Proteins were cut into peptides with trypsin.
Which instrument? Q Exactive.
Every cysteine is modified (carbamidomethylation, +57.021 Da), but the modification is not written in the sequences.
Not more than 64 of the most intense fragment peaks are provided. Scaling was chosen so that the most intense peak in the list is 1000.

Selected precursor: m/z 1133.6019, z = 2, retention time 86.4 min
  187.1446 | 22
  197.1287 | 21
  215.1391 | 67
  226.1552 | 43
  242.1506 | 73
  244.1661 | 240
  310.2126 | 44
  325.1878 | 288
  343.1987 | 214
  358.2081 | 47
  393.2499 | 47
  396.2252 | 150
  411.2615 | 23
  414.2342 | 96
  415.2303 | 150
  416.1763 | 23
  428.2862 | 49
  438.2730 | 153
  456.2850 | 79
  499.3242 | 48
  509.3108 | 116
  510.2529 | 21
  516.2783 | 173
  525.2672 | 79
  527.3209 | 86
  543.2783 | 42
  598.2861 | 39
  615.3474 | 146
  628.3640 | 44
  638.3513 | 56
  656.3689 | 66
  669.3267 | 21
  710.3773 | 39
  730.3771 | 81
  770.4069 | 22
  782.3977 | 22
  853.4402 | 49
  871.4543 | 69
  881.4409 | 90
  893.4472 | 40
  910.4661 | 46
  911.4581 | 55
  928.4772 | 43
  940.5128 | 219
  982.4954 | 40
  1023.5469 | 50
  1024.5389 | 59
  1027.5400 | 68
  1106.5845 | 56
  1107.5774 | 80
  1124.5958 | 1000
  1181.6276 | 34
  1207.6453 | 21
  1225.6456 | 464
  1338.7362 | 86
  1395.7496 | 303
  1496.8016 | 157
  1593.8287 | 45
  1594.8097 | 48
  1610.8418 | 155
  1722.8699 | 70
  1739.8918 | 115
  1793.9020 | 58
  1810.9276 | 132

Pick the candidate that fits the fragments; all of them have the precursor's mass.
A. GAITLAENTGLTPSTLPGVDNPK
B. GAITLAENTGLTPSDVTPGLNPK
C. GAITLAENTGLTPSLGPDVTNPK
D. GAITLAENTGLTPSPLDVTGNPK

D. b and y ions matched: 20 for A, 20 for B, 21 for C and 24 for D.

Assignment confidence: very strong
Identified fragments:
244.17	y2
358.21	y3
415.23	y4
516.28	y5
615.35	y6
730.38	y7
940.51	y9
1027.54	y10
1124.60	y11
1225.65	y12
1338.74	y13
1395.75	y14
1496.80	y15
1610.84	y16
1739.89	y17
1810.93	y18
242.15	b3
343.20	b4
456.29	b5
527.32	b6
656.37	b7
770.41	b8
871.45	b9
928.48	b10
226.16	y2-18
1106.58	y11-18
1107.58	y11-17
1207.65	y12-18
1593.83	y16-17
1722.87	y17-17
1793.90	y18-17
325.19	b4-18
438.27	b5-18
509.31	b6-18
638.35	b7-18
853.44	b9-18
910.47	b10-18
911.46	b10-17
1023.55	b11-18
1024.54	b11-17
428.29	a5
499.32	a6
628.36	a7
187.14	int IT-28
197.13	int IT-18
215.14	int IT
416.18	int AENT